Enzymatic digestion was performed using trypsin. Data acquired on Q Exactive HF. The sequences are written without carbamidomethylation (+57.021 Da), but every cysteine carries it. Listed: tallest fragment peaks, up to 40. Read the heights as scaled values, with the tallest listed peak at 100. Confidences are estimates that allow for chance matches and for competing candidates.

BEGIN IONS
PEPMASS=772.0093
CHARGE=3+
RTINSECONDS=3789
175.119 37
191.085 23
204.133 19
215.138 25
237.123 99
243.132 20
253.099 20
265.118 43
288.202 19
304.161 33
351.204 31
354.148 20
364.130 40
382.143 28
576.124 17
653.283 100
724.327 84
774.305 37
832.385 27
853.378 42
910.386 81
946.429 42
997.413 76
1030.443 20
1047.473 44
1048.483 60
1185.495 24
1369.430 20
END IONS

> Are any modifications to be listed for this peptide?
Yes, list oxidation on M6.

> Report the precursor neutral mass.
Computed: 2313.006 Da. Method: (m/z − 1.00728) × 3.

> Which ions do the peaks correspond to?
| m/z | ion |
|---|---|
| 653.283 | y(5) |
| 237.123 | a(2) |
| 724.327 | y(6) |
| 910.386 | y(8) |
| 997.413 | y(9) |
| 265.118 | b(2) |
| 853.378 | y(7) |
| 774.305 | b(7) |
| 175.119 | y(1) |
| 304.161 | y(2) |
| 382.143 | int. YM[Oxidation]A |
| 215.138 | int. LE-CO |
| 1185.495 | y(11) |
| 354.148 | y(6)-NH3 2+ |
| 243.132 | int. LE |

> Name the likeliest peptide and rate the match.
TYAGYM[Oxidation]AILESTSGEAGYEER
Assignment confidence: 0.99

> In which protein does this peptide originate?
Nephrocystin 3-like N-terminal domain-containing protein (ASPBRDRAFT_162737, A0A1L9U5M6), residues 1331 to 1351.

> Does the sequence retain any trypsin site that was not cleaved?
None were missed.